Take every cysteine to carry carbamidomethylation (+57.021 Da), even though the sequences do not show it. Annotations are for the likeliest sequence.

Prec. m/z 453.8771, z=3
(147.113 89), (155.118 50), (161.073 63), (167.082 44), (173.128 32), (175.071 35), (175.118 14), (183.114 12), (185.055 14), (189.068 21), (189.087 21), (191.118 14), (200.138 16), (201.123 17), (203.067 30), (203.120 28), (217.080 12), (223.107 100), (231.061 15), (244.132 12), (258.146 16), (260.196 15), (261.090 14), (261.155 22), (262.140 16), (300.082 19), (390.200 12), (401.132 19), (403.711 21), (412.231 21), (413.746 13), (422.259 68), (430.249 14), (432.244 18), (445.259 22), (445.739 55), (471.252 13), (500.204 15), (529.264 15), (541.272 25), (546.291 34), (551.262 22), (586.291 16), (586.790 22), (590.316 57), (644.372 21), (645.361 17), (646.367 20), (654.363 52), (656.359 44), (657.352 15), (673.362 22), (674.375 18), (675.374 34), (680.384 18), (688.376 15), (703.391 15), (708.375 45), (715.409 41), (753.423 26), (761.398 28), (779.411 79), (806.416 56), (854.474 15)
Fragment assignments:
- y1 +K, 147.113
- y3 +HQ, 412.231
- y4 +E, 541.272
- y5 +L, 654.363
- y6 +V, 753.423
- y7 +T, 854.474
- y8^2+ +S, 471.252
- y10^2+ +DD, 586.291
- b2 +GM, 189.068
- y2-NH3, 258.146
- y4-H2O^2+, 262.140
- a2, 161.073
- y10^2+ isotope, 586.790
What it could be:
1. GMDDSTVLEHQK | 0.99
Chemical formula: C55H90N16O22S | Theoretical neutral mass: 1358.6136 Da | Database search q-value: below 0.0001 | Organism: Cricetulus griseus | Precursor neutral mass: 1358.609 Da | Order taken from the database: G1-M2, H10-Q11

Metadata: This one is from Cricetulus griseus. Sample conditions: strain: CHO-K1 (monoclonal antibody producing); material: cells; medium: SFM-II; treatment: 37 °C (no shift). Enzyme: trypsin. Acquisition: HCD on Orbitrap Eclipse.